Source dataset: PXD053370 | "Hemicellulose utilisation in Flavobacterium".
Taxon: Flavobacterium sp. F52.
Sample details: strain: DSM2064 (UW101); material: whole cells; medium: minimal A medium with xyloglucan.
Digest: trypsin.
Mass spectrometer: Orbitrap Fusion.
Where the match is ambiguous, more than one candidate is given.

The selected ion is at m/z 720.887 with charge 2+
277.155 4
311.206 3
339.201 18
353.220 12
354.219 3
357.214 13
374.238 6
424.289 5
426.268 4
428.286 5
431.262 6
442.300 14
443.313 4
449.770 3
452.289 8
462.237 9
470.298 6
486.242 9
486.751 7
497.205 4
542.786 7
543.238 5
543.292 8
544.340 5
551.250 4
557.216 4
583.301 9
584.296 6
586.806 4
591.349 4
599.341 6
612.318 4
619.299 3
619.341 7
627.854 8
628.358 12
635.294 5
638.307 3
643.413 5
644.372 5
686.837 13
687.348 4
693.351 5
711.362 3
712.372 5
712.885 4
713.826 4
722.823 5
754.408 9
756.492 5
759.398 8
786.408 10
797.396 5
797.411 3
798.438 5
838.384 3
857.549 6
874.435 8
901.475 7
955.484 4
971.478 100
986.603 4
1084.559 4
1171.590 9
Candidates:
1. IGVSLPDDGAEIVR (90%)
Mods: none; Molecular formula: C62H105N17O22; Neutral mass: 1439.759 Da
Labelled peaks:
b4-H2O+ 339.201
b4+ 357.214
a5+ 442.300
b5-H2O+ 452.289
b5+ 470.298
y9++ 486.242
y10++ 542.786
y10++ isotope 543.292
y6+ 644.372
precursor-NH3++ 712.372
y7+ 759.398
b8+ 797.411
y8+ 874.435
y9+ 971.478
y10+ 1084.559
y11+ 1171.590
Probably co-isolated: GMGPDQTLVLINGK, charge 2, m/z 721.89; its peaks: y4+ 431.262, y6+ 643.413, y7+ 756.492, y8+ 857.549